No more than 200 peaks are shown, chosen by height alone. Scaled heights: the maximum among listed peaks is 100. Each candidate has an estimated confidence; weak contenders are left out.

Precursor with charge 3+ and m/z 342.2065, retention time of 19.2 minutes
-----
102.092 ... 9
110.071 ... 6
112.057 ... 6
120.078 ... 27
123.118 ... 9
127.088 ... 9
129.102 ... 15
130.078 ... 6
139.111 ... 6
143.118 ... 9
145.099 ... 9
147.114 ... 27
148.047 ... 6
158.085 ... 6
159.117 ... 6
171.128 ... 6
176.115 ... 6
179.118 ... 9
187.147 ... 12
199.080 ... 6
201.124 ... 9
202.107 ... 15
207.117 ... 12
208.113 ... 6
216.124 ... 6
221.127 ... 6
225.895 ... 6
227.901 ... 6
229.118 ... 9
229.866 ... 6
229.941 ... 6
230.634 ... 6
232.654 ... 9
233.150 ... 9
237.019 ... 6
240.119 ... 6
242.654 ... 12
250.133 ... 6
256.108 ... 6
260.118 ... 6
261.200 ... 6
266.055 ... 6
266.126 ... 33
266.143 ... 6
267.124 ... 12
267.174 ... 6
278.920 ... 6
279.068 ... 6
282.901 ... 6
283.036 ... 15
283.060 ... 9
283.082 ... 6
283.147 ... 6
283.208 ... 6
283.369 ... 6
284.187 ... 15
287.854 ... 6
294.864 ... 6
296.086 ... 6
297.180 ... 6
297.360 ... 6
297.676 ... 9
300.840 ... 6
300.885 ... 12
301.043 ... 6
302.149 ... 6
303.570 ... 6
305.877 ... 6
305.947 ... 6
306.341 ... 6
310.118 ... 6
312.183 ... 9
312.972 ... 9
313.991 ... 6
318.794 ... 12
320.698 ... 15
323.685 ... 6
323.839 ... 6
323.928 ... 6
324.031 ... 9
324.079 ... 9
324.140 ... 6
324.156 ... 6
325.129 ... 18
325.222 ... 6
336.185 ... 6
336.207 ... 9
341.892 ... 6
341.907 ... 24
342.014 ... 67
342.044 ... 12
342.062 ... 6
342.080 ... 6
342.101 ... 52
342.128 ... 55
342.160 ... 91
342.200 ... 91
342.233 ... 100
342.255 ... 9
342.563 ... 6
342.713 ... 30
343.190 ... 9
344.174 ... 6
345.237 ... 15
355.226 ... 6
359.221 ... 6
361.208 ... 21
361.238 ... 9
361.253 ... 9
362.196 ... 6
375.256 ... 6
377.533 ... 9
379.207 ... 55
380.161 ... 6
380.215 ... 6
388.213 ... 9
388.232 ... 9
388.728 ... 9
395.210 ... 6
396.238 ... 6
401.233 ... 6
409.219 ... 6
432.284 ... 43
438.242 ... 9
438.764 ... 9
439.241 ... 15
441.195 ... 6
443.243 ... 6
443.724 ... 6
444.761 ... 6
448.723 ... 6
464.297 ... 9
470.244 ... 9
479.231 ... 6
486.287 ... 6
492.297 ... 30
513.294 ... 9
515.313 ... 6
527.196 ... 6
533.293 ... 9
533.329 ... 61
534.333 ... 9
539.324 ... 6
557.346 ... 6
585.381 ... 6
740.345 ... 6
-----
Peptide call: HQLITATIK [0.75]
Measured neutral mass: 1023.598 Da
Fragment annotation:
147.114,y1
361.238,y3
432.284,y4
533.329,y5
267.174,y5 2+
266.126,b2
379.207,b3
492.297,b4
297.180,b5 2+
129.102,y1-H2O
515.313,y5-H2O
323.685,b6-H2O 2+
464.297,a4
336.207,precursor-H2O 3+
110.071,imm H
380.215,b3 M+1
534.333,y5 M+1

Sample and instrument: The specimen is from Cannabis sativa. Protein digestion was performed with trypsin. Instrument used: TripleTOF 6600. Fragmentation used: CID.